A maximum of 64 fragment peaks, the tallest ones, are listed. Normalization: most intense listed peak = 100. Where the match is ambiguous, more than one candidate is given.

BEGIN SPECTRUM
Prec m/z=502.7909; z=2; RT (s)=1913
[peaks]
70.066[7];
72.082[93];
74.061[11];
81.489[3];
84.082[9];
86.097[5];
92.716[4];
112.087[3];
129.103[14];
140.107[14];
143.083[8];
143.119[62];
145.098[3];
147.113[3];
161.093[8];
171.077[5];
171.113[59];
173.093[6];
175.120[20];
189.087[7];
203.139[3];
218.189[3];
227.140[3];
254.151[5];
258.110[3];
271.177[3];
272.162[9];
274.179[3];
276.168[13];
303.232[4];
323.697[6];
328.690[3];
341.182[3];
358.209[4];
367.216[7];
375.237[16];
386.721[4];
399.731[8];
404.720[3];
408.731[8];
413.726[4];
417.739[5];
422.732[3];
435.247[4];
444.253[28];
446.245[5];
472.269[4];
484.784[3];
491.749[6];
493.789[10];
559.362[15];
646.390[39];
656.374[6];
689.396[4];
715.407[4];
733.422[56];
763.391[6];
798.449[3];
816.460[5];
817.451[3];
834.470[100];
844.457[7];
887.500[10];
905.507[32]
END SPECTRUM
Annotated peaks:
  175.120 y(1) +R
  276.168 y(2) +T
  375.237 y(3) +V
  559.362 y(4) +K(+56.03)
  646.390 y(5) +S
  323.697 y(5) 2+
  733.422 y(6) +S
  367.216 y(6) 2+
  834.470 y(7) +T
  417.739 y(7) 2+
  905.507 y(8) +A
  171.113 b(2) +VA
  272.162 b(3) +T
  358.209 y(3)-NH3
  271.177 y(4)-H2O 2+
  715.407 y(6)-H2O
  816.460 y(7)-H2O
  817.451 y(7)-NH3
  408.731 y(7)-H2O 2+
  887.500 y(8)-H2O
  444.253 y(8)-H2O 2+
  254.151 b(3)-H2O
  341.182 b(4)-H2O
  143.119 a(2)
  493.789 p-H2O 2+
  145.098 AT-CO internal
  161.093 TS-CO internal
  171.077 TS-H2O internal
  173.093 AT internal
  189.087 TS internal
  72.082 imm(V)
  74.061 imm(T)
  112.087 imm(R-NH3)
Call: VATSSK(+56.03)VTR
Match confidence: 90%
PTMs: propionylation on K6 | Calculated monoisotopic mass: 1003.5662 Da | Precursor error: +1.0 ppm | Backbone bonds with an ion: 8 of 8 | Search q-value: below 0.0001 | Precursor neutral mass: 1003.567 Da

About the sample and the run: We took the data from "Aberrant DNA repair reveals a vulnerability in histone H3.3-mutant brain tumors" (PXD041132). The sample was obtained from Homo sapiens. Recorded for this sample: strain: U2OS; material: cells (histone gel bands from total extract). The proteins had been digested by trypsin. The instrument was Q Exactive HF, and the fragmentation method was HCD.